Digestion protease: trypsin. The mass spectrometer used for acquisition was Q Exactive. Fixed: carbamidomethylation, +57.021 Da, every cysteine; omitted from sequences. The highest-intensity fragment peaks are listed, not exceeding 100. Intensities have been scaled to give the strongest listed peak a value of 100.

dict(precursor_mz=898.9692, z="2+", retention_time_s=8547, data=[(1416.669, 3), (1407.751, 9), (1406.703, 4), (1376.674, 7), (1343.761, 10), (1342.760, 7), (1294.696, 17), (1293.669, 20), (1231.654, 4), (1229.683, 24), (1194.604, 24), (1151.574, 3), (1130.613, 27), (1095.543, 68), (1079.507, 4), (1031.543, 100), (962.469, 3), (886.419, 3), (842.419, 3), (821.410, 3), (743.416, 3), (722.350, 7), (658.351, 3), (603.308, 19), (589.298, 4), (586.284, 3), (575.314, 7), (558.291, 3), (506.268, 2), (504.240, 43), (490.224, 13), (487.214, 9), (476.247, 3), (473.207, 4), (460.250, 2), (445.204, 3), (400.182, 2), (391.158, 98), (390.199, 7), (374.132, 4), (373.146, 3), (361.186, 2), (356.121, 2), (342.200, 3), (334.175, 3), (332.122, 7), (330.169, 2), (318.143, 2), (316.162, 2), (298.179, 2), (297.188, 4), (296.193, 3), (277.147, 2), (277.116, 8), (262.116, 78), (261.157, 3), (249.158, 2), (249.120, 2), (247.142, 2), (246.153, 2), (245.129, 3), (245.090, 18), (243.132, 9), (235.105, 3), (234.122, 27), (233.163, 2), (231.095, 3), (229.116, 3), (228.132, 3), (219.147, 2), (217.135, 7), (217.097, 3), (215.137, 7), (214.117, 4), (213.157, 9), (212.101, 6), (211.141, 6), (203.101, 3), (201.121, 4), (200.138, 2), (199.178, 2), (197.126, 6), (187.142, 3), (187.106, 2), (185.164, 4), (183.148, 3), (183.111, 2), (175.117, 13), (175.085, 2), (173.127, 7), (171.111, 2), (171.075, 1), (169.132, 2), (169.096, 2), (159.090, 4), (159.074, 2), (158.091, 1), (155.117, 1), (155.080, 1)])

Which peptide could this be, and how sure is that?
NFEIVVPLYSELM(ox)AR
P(correct): 99%
Other candidates: none close

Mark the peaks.
175.117 = y_1, 246.153 = y_2, 506.268 = y_4, 722.350 = y_6, 1095.543 = y_9, 1194.604 = y_10, 1293.669 = y_11, 262.116 = b_2, 391.158 = b_3, 504.240 = b_4, 603.308 = b_5, 158.091 = y_1-NH3, 821.410 = y_7-CH4SO, 1031.543 = y_9-CH4SO, 1130.613 = y_10-CH4SO, 589.298 = y_10-NH3^2, 1229.683 = y_11-CH4SO, 1342.760 = y_12-CH4SO, 245.090 = b_2-NH3, 373.146 = b_3-H2O, 374.132 = b_3-NH3, 487.214 = b_4-NH3, 586.284 = b_5-NH3, 234.122 = a_2, 476.247 = a_4, 575.314 = a_5, 169.132 = int VP-CO, 183.148 = int PL-CO, 185.164 = int IV-CO, 197.126 = int VP, 211.141 = int PL, 213.157 = int IV, 215.137 = int EI-CO, 243.132 = int EI, 249.120 = int FE-CO, 277.116 = int FE, 296.193 = int VVP, 342.200 = int EIV, 390.199 = int FEI, 1343.761 = y_12-CH4SO iso1

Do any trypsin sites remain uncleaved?
None present.

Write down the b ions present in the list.
b2, b3, b4 and b5.